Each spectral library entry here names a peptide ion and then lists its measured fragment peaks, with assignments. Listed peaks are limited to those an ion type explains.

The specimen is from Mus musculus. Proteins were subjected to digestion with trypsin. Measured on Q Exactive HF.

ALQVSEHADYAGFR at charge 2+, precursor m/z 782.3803
136.076 999 Y immonium
157.133 342 a2
175.119 578 y1
185.128 268 b2
313.186 470 b3
468.719 159 y8(2+)
576.757 107 y10(2+)
613.308 396 y5
626.289 105 y11(2+)
681.808 184 y12-NH3(2+)
728.335 208 y6
799.373 444 y7
918.414 193 y8-H2O
936.429 540 y8
1065.464 216 y9
1152.505 939 y10
1251.573 418 y11
How sure: firm, 99%

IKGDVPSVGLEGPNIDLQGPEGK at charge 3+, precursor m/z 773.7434
130.086 194 y1-NH3
147.113 530 y1
155.081 210 GP internal
204.134 411 y2
212.102 283 PN internal
228.134 154 NI internal
269.124 151 GPN internal
343.160 288 NID internal
400.218 309 KGDV internal
430.229 416 y4
487.251 953 y5
513.305 357 b5
583.309 144 PSVGLE internal
584.306 263 y11(2+)
598.285 305 y6-NH3
615.309 225 y6
697.389 192 b7
728.393 498 y7
796.452 221 b8
843.420 999 y8
853.481 520 b9
895.447 123 y18-NH3(2+)
956.508 370 y9
966.556 240 b10
1070.545 244 y10
1095.603 250 b11
1152.619 223 b12
1167.598 473 y11
1224.620 480 y12
1336.646 135 y13-NH3
How sure: firm, 99%

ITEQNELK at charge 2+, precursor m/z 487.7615
130.086 225 y1-NH3
147.113 257 y1
187.144 426 a2
197.128 101 b2-H2O
215.139 172 b2
244.092 153 NE internal
260.196 149 y2
354.140 123 EQN-H2O internal
357.176 76 NEL internal
359.155 34 TEQ internal
371.228 79 y3-H2O
372.151 76 EQN internal
389.238 45 y3
478.756 47 parent-H2O(2+)
501.192 60 EQNE internal
503.282 183 y4
613.330 56 y5-H2O
614.316 126 y5-NH3
631.340 219 y5
715.324 43 b6
742.373 136 y6-H2O
743.363 38 y6-NH3
760.382 666 y6
810.397 23 b7-H2O
843.419 70 y7-H2O
844.410 57 y7-NH3
861.430 999 y7
How sure: firm, 99%

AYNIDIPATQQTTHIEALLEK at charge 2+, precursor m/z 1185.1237
136.075 115 Y immonium
147.112 70 y1
169.097 45 PA internal
200.139 113 NI-CO internal
207.112 144 a2
228.134 165 NI internal
229.118 51 ID internal
235.107 129 b2
258.144 72 y2-H2O
270.144 45 PAT internal
276.154 60 y2
278.113 107 YN internal
343.160 291 NID internal
349.150 432 b3
389.239 80 y3
434.238 94 a4
462.233 140 b4
502.321 51 y4
506.224 76 YNID internal
559.250 48 b5-H2O
560.234 140 b5-NH3
573.356 63 y5
577.260 438 b5
673.317 87 b6-NH3
690.345 123 b6
702.402 84 y6
756.404 47 y13(2+)
815.488 57 y7
840.449 267 y15(2+)
896.993 74 y16(2+)
952.544 97 y8
1053.595 77 y9
1154.640 84 y10
1176.595 41 parent-NH3(2+)
1282.707 62 y11
1393.731 39 y12-NH3
1410.754 47 y12
1511.810 89 y13
1582.833 44 y14
1661.887 105 y15-H2O
1679.893 999 y15
1792.968 46 y16
1908.008 81 y17
How sure: firm, 99%

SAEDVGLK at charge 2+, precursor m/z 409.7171
130.086 183 y1-NH3
131.082 999 a2
147.113 306 y1
159.076 329 b2
245.077 72 ED internal
260.197 70 y2
272.124 110 DVG internal
317.218 292 y3
326.135 49 EDV-H2O internal
344.144 37 EDV internal
416.287 343 y4
514.293 32 y5-NH3
531.314 286 y5
642.346 156 y6-H2O
660.357 580 y6
731.393 181 y7
How sure: firm, 99%

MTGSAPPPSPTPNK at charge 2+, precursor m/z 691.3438
147.113 50 y1
198.087 47 GSA-H2O internal
205.100 110 a2
212.103 32 PN internal
216.098 32 GSA internal
228.097 97 TGS-H2O internal
233.095 143 b2
246.107 40 TGS internal
272.105 74 b3-H2O
317.144 52 TGSA internal
358.207 100 y3
359.136 75 b4-H2O
377.148 56 b4
379.195 40 PPPS internal
419.225 48 y8(2+)
430.174 72 b5-H2O
467.753 187 y9(2+)
556.308 76 y5
577.297 54 PPPSPT internal
740.391 178 y7
837.443 396 y8
916.483 63 y9-H2O
934.497 999 y9
1005.533 94 y10
1092.561 48 y11
1149.588 84 y12
How sure: firm, 99%